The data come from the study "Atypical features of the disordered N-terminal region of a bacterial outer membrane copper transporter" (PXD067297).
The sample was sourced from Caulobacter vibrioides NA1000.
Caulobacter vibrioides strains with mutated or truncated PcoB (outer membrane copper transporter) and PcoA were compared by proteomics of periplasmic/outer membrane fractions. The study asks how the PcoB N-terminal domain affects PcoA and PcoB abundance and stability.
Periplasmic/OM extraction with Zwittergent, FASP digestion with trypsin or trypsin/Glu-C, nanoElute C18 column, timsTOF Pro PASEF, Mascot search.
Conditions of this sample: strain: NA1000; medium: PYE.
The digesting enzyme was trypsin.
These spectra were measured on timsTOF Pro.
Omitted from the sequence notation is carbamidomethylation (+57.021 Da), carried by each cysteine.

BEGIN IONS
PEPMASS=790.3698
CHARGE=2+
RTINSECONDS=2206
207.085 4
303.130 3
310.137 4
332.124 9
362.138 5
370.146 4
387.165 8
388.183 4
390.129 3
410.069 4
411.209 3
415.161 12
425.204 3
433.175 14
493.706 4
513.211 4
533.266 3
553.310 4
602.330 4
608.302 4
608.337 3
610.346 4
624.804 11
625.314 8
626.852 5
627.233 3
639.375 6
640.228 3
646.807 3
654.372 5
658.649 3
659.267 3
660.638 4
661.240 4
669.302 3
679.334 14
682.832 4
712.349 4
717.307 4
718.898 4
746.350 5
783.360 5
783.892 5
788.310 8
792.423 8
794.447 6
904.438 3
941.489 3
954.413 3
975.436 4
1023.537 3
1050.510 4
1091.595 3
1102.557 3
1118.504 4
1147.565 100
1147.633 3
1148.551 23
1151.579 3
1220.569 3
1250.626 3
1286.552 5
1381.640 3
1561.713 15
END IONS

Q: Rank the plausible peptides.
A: AEMTPEELAAQDFK
Confidence: 0.99

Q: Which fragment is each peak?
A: y10 at 1147.565, y6 at 679.334, b4 at 433.175, b4-H2O at 415.161, y11++ at 624.804, b3 at 332.124, b7 at 788.310, y7 at 792.423, b12 at 1286.552, internal-EMT at 362.138, y9 at 1050.510, y5 at 608.302, b6 at 659.267, b9-H2O at 954.413, y8-NH3 at 904.438